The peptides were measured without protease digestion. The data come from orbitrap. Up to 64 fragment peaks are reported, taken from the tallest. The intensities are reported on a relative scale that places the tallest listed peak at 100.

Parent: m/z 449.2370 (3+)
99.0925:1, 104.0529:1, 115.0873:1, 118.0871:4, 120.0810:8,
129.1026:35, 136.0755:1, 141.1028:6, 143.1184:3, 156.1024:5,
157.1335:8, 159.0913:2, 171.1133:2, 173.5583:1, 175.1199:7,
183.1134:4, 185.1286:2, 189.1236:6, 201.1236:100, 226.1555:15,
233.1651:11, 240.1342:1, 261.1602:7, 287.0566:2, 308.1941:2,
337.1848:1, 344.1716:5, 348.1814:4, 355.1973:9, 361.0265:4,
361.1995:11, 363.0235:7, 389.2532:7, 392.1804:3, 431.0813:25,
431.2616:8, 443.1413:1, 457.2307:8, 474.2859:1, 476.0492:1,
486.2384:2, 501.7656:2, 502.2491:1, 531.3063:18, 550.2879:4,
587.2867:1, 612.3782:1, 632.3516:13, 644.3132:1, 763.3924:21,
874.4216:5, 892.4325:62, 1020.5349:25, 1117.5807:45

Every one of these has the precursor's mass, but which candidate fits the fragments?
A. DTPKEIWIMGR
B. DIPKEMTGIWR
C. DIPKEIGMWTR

Option: B; peptide: DIPKEMTGIWR.

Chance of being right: 0.99
Labelled peaks: 175.12 = y1, 361.20 = y2, 474.29 = y3, 531.31 = y4, 632.35 = y5, 763.39 = y6, 892.43 = y7, 1020.53 = y8, 1117.58 = y9, 344.17 = y2-NH3, 874.42 = y7-H2O, 501.77 = y8-H2O(2+), 502.25 = y8-NH3(2+), 550.29 = y9-H2O(2+), 201.12 = a2, 143.12 = internal GI-CO, 171.11 = internal GI, 226.16 = internal PK, 355.20 = internal PKE, 486.24 = internal PKEM, 587.29 = internal PKEMT, 644.31 = internal PKEMTG, 104.05 = M immonium, 159.09 = W immonium